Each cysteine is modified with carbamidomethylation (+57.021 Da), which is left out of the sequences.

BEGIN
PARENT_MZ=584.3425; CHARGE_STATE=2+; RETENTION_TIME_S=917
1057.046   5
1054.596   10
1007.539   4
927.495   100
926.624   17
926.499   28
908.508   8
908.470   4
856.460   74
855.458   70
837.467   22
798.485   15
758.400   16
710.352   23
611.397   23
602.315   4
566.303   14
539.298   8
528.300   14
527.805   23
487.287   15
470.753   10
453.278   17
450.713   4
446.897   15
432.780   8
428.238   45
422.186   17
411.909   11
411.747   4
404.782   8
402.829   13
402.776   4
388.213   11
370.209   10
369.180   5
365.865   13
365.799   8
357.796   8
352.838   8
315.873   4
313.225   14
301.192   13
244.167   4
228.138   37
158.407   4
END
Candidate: IKAPGVDVSGPK - 99%
Mods: none
Elemental formula: C52H90N14O16
Mass error: +3.9 ppm
Explained intensity: 44%
Bond coverage: 9 of 11
Stretches of unproven order: G5-V6, P11-K12
Ion assignments:
244.167 → y2
301.192 → y3
313.225 → b3
369.180 → internal PGVD
370.209 → y4-H2O
388.213 → y4
428.238 → y9²⁺
487.287 → y5
527.805 → y11²⁺
602.315 → y6
758.400 → y8
855.458 → y9
856.460 → y9+i
908.470 → y10-H2O
926.499 → y10
1054.596 → y11

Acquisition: Sample source (organism): Ovis aries. The digest was prepared with trypsin. Mass spectrometer: timsTOF Pro.